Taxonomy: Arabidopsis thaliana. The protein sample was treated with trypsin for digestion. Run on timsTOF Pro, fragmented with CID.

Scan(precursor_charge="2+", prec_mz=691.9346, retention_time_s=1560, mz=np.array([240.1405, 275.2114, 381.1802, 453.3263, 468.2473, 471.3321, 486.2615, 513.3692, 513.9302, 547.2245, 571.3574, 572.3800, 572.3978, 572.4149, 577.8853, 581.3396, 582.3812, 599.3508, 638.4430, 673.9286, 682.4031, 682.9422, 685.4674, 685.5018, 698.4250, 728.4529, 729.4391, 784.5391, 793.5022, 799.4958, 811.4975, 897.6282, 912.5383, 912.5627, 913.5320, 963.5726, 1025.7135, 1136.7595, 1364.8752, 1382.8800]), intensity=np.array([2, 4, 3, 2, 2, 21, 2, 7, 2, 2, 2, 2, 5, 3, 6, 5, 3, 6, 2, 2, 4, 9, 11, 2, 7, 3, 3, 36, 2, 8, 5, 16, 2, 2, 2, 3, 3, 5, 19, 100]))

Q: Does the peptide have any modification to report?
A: No reportable modification.

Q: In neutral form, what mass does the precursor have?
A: A neutral mass of 1381.855 Da follows from (m/z − 1.00728) × 2.

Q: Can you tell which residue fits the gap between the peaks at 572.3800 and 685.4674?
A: The separation is 113.0874, consistent with leucine or isoleucine (L/I) at residue mass 113.0841.

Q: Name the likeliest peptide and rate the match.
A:
1. EVEKLVITPVKK	0.99

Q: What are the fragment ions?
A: 275.21 y2, 471.33 y4, 572.38 y5, 685.47 y6, 784.54 y7, 897.63 y8, 1025.71 y9, 513.37 y9++, 577.89 y10++, 486.26 b4, 599.35 b5, 698.43 b6, 811.50 b7, 912.54 b8, 453.33 y4-H2O, 1136.76 y10-H2O, 468.25 b4-H2O, 581.34 b5-H2O, 793.50 b7-H2O, 682.94 p-H2O++, 1382.88 p

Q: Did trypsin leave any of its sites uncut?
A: The number of missed sites is 2: after K4 and K11.

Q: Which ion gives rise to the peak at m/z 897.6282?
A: Assignment for m/z 897.6282: y8, i.e. the last 8 residues (LVITPVKK), charge 1+.

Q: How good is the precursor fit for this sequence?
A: That is an error of +0.1 ppm, since the calculated m/z is 691.9345.